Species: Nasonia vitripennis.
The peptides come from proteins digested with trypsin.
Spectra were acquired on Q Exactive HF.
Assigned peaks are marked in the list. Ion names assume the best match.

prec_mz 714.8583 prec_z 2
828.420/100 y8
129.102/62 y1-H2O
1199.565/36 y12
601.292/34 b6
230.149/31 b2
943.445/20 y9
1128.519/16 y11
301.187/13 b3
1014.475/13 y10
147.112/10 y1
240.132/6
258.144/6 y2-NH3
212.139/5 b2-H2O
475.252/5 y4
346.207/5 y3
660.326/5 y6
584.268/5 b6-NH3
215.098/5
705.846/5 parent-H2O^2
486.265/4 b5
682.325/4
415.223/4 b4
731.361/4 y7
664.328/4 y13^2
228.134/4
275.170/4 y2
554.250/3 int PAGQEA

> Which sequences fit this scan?
TKANADPAGQEAQK
Est. probability: 0.99

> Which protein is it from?
Intersectin-1 (A0A7M7QKQ7), residues 748 to 761 (other genes whose proteins hold it: 16).

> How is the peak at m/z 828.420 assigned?
The identity of the m/z 828.420 peak is y8: the last 8 residues (PAGQEAQK), charge 1+.

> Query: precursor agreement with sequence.
The expected m/z is 714.8575, making the error +1.1 ppm.